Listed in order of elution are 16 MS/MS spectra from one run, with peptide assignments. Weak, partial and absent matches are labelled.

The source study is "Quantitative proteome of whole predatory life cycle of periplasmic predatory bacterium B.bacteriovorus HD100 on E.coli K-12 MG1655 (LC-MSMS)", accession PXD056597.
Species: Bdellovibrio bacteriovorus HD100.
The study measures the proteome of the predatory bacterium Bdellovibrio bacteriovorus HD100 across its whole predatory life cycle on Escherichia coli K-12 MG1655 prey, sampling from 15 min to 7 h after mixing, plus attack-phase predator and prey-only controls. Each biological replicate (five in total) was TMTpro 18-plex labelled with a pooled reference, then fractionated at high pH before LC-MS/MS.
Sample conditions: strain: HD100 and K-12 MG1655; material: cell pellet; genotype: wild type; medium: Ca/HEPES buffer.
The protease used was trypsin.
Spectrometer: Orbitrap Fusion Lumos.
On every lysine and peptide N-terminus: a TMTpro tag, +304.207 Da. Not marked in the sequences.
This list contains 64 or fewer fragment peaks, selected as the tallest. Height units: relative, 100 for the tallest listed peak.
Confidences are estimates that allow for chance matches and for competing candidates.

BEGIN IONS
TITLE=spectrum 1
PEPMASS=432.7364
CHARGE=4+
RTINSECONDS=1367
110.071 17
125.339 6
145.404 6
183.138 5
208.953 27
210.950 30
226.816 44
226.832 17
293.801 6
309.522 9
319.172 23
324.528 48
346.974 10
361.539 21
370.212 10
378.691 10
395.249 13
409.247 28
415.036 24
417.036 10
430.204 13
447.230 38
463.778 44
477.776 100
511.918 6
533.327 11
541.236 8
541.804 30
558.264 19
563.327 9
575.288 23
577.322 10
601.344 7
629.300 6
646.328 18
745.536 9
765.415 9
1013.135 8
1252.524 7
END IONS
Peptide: IDRGAHQAQQSGR (secure)
Assignments:
y3 +SGR	319.17
y4 +Q	447.23
y5 +Q	575.29
y6 +A	646.33
b2 +ID	533.33
b5^2 +RGA	409.25
b6^2 +H	477.78
b7^2 +Q	541.80
b7^3	361.54
b8^2 +A	577.32
y4-NH3	430.20
y5-NH3	558.26
y6-NH3	629.30
y7-H2O^2	378.69
imm H	110.07

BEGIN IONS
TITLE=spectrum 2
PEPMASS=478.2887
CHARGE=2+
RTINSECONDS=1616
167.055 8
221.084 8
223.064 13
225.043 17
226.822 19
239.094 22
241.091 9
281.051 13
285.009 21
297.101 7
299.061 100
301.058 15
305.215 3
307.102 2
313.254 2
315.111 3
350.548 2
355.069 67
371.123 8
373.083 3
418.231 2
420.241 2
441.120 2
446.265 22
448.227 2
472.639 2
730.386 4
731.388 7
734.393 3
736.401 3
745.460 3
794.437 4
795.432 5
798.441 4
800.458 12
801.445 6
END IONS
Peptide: no peptide assigned

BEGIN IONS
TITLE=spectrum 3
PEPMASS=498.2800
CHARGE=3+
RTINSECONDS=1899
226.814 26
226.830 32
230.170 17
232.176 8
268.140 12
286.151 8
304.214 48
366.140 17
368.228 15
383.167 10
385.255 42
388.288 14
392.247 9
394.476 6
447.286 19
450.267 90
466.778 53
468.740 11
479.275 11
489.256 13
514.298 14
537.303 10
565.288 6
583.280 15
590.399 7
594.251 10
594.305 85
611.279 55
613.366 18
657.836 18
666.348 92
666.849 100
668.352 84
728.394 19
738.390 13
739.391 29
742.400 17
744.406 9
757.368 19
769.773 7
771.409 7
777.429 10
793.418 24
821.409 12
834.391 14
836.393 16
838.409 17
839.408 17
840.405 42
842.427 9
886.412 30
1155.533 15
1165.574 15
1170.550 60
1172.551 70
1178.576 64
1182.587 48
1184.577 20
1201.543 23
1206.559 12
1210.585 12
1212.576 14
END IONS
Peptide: SSDYEKR (uncertain)
Assignments:
y2^2 +KR	304.21
y4^2 +YE	450.27
b1 +S	392.25
b2 +S	479.28
b3 +D	594.31
b4 +Y	757.37
b5 +E	886.41
y2-NH3	590.40

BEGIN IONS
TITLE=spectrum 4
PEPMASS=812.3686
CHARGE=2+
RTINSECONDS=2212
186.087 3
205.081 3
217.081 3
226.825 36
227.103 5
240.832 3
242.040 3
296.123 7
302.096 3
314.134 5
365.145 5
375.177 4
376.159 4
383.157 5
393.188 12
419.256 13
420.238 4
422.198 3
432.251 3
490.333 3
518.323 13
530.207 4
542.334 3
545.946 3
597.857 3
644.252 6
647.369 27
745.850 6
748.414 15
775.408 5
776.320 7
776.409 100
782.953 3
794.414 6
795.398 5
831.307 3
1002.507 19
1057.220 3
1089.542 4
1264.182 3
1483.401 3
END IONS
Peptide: NVEEPESSENAD (probable)
Assignments:
y2 +AD	205.08
b1 +N	419.26
b2 +V	518.32
b3 +E	647.37
b4 +E	776.41
b6 +PE	1002.51
b7 +S	1089.54
y3-NH3	302.10
y8-NH3	831.31
a2	490.33
a4	748.41
internal-NA	186.09
internal-ES	217.08
internal-EP	227.10
internal-PES-H2O	296.12
internal-PES	314.13
internal-PESSE	530.21
internal-PESSEN	644.25

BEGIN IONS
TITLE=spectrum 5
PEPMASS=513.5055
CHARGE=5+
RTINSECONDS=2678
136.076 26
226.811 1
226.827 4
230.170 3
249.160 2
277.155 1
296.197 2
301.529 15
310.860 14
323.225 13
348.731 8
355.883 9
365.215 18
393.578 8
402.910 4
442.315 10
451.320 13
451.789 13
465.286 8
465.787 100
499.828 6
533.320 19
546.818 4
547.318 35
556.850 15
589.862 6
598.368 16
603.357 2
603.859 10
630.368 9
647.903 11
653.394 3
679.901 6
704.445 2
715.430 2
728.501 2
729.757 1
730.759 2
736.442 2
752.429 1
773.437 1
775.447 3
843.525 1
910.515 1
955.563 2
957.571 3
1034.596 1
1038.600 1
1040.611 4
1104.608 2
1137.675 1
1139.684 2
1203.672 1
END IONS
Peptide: no reliable match

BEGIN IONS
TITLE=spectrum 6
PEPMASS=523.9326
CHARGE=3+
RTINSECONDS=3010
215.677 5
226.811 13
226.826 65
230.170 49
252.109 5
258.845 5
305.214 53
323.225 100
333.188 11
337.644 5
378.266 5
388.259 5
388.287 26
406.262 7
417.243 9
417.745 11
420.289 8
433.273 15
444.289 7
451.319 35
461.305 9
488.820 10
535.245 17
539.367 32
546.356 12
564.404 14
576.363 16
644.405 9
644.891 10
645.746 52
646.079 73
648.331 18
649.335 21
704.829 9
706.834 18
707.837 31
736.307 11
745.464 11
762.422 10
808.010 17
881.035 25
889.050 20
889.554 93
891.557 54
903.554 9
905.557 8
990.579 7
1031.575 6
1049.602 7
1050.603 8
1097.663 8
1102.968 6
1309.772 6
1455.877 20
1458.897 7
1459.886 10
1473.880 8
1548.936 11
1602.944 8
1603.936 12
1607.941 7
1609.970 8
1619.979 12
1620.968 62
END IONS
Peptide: unidentified

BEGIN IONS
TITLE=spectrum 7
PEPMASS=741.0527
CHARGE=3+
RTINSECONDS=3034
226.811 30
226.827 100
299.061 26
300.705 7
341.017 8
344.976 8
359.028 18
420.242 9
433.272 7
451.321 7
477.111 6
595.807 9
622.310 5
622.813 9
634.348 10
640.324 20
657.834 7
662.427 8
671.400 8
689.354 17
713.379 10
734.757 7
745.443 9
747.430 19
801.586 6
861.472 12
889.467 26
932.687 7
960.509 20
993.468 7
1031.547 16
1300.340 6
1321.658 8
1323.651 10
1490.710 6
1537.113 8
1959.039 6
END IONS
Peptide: QNSLNSNQAASISIEGQR (probable)
Assignments:
y6	689.35
y8 +SI	889.47
y9 +A	960.51
y10 +A	1031.55
b1 +Q	433.27
b3 +NS	634.35
b4 +L	747.43
b5 +N	861.47

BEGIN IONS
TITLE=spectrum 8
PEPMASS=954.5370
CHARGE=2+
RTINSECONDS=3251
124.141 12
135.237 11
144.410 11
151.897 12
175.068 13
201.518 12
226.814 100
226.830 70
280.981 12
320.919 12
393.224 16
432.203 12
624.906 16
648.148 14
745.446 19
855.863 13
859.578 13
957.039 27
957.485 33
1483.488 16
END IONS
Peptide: not identified

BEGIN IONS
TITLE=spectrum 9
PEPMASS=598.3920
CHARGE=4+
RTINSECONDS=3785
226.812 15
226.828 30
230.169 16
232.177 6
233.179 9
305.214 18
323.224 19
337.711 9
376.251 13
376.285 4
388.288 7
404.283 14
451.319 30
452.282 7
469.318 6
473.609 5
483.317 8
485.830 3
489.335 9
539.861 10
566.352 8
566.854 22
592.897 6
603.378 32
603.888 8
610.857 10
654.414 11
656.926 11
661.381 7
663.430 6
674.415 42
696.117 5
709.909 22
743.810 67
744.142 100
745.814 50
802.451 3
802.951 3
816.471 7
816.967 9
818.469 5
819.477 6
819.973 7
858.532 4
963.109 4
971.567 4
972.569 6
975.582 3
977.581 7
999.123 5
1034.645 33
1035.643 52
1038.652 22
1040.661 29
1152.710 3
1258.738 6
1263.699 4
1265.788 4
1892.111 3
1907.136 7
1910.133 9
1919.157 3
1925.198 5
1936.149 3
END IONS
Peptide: VKELGATLSKK (uncertain); or VKEIGATLSKK (uncertain)
Leucine and isoleucine cannot be told apart here.
Assignments (first sequence):
y1 +K	451.32
y3^2 +SK	485.83
y5^2 +TL	592.90
y7^2 +GA	656.93
b1 +V	404.28
b3^2 +KE	483.32
b4^2 +L	539.86
b6^2 +GA	603.89
b7^2 +T	654.41
a1	376.29
cleaved tag	305.21

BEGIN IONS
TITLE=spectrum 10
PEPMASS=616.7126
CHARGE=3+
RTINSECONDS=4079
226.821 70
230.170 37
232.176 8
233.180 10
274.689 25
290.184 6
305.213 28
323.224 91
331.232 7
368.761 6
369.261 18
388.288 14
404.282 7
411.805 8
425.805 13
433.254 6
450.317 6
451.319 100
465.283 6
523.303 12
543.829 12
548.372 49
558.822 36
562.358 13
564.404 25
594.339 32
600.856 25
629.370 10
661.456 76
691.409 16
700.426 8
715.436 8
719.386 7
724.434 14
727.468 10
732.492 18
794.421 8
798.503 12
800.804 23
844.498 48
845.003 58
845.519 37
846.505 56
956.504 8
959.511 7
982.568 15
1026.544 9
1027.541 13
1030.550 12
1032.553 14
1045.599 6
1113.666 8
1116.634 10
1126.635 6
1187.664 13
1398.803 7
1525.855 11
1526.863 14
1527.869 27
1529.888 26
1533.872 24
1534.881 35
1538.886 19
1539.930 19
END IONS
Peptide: VQELHIYPIK (outside chance); or VLVQNEEAPLK (outside chance)
More than one peptide fits the precursor and some of the fragments.
Assignments (first sequence):
y1 +K	451.32
y2 +I	564.40
y3 +P	661.46
y3^2	331.23
b1 +V	404.28
b7	1187.66
b7^2	594.34
cleaved tag	305.21

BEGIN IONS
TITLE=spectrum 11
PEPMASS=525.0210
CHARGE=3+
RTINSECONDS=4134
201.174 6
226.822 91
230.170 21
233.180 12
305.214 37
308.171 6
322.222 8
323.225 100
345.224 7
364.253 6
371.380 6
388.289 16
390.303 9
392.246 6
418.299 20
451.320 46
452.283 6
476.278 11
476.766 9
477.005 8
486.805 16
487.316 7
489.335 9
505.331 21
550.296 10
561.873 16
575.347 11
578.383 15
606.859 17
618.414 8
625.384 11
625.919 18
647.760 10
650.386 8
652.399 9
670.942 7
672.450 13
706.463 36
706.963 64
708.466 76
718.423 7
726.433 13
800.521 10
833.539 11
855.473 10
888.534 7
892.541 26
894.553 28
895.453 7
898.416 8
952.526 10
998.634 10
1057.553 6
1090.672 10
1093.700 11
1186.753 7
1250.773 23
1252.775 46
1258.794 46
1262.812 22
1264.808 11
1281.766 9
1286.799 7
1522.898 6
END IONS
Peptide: no peptide assigned

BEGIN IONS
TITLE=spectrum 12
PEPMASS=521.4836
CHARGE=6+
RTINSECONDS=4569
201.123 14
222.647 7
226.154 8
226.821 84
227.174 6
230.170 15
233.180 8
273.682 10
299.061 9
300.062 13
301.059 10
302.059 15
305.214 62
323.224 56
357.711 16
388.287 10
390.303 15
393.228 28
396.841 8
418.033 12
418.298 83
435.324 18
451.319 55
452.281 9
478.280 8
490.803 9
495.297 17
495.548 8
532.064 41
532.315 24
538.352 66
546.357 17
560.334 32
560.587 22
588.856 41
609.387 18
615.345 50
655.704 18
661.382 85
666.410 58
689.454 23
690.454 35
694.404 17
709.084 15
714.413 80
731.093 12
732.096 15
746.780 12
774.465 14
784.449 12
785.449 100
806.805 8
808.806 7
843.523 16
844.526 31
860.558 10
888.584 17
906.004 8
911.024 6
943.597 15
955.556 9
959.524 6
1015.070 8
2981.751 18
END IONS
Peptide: no confident match

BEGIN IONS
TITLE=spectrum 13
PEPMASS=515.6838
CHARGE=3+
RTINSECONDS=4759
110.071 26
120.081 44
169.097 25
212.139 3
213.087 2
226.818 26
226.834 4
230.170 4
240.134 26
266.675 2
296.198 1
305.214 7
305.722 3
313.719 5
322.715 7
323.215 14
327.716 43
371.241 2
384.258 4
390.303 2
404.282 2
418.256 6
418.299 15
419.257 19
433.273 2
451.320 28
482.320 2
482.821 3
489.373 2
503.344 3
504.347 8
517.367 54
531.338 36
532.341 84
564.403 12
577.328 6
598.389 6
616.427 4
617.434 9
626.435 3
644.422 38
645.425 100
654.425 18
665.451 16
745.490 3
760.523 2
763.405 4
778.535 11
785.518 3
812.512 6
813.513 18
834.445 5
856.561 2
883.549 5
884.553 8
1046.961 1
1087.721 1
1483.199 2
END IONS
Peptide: LVHILTLK (secure)
Assignments:
y1 +K	451.32
y2 +L	564.40
y3 +T	665.45
y4 +L	778.54
b1 +L	418.30
b2 +V	517.37
b3 +H	654.43
b3^2	327.72
b4^2 +I	384.26
y4-H2O	760.52
b6-H2O^2	482.32
a1	390.30
a2	489.37
a3	626.44
imm H	110.07
cleaved tag	305.21
b6-H2O^2 M+1	482.82

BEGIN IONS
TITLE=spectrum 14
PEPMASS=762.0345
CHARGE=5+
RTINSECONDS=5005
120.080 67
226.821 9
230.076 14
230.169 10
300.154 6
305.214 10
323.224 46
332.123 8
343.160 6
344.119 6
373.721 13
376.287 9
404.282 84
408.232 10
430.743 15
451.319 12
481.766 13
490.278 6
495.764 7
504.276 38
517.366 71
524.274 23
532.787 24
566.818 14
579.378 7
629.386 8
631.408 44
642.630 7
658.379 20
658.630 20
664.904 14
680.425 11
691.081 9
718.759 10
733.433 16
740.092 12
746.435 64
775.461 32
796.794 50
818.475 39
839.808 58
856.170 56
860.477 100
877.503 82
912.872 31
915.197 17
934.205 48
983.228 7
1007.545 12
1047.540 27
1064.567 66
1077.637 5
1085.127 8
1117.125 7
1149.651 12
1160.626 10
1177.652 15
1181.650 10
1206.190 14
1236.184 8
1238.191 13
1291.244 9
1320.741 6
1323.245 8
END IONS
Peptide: unassigned

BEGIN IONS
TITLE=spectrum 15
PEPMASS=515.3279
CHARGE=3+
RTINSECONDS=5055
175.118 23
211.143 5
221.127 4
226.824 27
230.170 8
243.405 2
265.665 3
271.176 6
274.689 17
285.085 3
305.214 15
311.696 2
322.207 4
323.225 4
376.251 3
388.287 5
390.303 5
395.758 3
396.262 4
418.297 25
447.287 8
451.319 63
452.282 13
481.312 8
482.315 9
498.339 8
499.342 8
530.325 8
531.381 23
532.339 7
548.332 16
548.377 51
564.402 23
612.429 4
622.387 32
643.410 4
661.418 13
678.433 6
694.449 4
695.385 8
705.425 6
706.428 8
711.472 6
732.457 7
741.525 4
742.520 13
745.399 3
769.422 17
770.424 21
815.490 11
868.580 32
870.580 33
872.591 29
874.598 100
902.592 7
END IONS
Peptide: AATLATFLK (secure)
Assignments:
y1 +K	451.32
y2 +L	564.40
y3 +F	711.47
b1 +A	376.25
b2 +A	447.29
b3 +T	548.33
b4 +L	661.42
b5 +A	732.46
y3-NH3	694.45
b3-H2O	530.33
b4-H2O	643.41
b6-H2O	815.49
cleaved tag	305.21

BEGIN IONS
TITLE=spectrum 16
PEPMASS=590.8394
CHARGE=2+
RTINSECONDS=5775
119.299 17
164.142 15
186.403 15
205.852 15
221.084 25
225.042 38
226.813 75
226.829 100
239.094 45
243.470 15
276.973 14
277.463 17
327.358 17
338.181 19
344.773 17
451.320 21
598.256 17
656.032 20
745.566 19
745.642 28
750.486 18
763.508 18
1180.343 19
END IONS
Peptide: no confident match